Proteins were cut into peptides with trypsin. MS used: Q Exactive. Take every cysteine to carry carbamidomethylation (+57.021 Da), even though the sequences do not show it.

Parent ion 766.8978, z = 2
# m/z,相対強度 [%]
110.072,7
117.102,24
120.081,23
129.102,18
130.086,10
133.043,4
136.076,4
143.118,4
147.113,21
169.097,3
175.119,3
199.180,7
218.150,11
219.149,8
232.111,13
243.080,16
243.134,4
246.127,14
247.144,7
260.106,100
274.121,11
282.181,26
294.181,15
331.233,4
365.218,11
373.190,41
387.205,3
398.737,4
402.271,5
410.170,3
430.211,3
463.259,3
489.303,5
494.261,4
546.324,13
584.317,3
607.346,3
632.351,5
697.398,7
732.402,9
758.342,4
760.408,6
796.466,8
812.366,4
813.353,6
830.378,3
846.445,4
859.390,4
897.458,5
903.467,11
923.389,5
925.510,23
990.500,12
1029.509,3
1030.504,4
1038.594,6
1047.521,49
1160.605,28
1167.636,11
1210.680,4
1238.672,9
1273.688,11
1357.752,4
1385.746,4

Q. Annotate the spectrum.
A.
* 147.113 = y1 +K
* 218.150 = y2 +A
* 331.233 = y3 +I
* 402.271 = y4 +A
* 489.303 = y5 +S
* 546.324 = y6 +G
* 732.402 = y7 +W
* 846.445 = y8 +N
* 903.467 = y9 +G
* 990.500 = y10 +S
* 1047.521 = y11 +G
* 1160.605 = y12 +I
* 274.121 = b2 +IC
* 373.190 = b3 +V
* 129.102 = y1-H2O
* 130.086 = y1-NH3
* 1029.509 = y11-H2O
* 1030.504 = y11-NH3
* 246.127 = a2
* 430.211 = internal-CVIG
* 133.043 = C(cam) immonium

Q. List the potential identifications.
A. ICVIGSGNWGSAIAK, probability 99%

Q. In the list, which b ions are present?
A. b2 and b3.

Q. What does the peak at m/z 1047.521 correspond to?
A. mz=1047.521; ion=y11; description=the last 11 residues (GSGNWGSAIAK), charge 1+

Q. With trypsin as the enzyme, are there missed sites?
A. No missed sites.

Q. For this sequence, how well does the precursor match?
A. m/z (calc) = 766.8981; error = -0.4 ppm.